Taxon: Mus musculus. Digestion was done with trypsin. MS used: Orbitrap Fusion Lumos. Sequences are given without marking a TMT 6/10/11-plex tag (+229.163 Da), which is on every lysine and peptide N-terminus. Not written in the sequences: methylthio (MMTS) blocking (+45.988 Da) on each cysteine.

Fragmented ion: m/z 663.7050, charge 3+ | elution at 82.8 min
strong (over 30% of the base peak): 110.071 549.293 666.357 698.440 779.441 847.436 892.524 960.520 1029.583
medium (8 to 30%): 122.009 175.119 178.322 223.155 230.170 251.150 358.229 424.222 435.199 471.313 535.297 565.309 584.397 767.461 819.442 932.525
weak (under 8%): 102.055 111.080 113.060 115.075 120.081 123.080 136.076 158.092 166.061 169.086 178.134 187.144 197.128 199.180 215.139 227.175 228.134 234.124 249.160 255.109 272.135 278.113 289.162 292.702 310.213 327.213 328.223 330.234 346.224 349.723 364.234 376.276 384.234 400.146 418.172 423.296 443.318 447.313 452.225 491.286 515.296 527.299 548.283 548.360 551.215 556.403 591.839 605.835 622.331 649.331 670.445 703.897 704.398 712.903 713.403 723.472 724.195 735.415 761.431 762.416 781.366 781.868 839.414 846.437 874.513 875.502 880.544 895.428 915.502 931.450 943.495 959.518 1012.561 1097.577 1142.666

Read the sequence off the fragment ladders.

Converting the precursor at m/z 663.7050 (3+) to neutral mass gives 1988.093 Da.

y ladder (C-terminus first), start = water + proton (19.018):
y1 175.119: +156.101 = R
y2 289.162: +114.043 = N
y3 452.225: +163.063 = Y
y4 565.309: +113.084 = L/I
y5 666.357: +101.048 = T
y6 779.441: +113.084 = L/I
y7 892.524: +113.083 = L/I
y8 1029.583: +137.059 = H
y9 1142.666: +113.083 = L/I
Beyond the last y ion, up to the whole peptide (MH+): 846.43 = a gap, not read here

For the b series, read from the N-terminus and start from a proton (1.007):
b1 358.229: +357.222 = Q with the terminal +229.16
b2 471.313: +113.084 = L/I
b3 584.397: +113.084 = L/I
b4 698.440: +114.043 = N
b5 847.436: +148.996 = C(+45.99)
b6 960.520: +113.084 = L/I
b7 1097.577: +137.057 = H

The match is QLLNCLHIITLYNR (calculated mass 1988.090 Da). The mass differences alone cannot distinguish L from I.

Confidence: 0.99
What each peak is: {"110.071": "imm. H", "136.076": "imm. Y", "158.092": "y1-NH3", "175.119": "y1", "187.144": "int. IT-CO", "197.128": "int. IT-H2O", "199.180": "int. LL-CO", "215.139": "int. IT", "223.155": "int. LH-CO", "227.175": "int. LL", "228.134": "int. LN", "230.170": "intact tag", "251.150": "int. LH", "272.135": "y2-NH3", "278.113": "int. YN", "289.162": "y2", "310.213": "int. IIT-H2O", "328.223": "int. IIT", "330.234": "a1", "358.229": "b1", "364.234": "int. LHI", "400.146": "int. CLH", "435.199": "y3-NH3", "443.318": "a2", "452.225": "y3", "471.313": "b2", "491.286": "int. ITLY", "515.296": "y8++", "548.283": "y4-NH3", "549.293": "b7++", "556.403": "a3", "565.309": "y4", "584.397": "b3", "605.835": "b8++", "649.331": "y5-NH3", "666.357": "y5", "670.445": "a4", "698.440": "b4", "703.897": "b10-H2O++", "704.398": "b10-H2O++ isotope", "712.903": "b10++", "713.403": "b10++ isotope", "761.431": "y6-H2O", "762.416": "y6-NH3", "779.441": "y6", "819.442": "a5", "847.436": "b5", "874.513": "y7-H2O", "875.502": "y7-NH3", "892.524": "y7", "932.525": "a6", "943.495": "b6-NH3", "960.520": "b6", "1012.561": "y8-NH3", "1029.583": "y8", "1097.577": "b7", "1142.666": "y9"}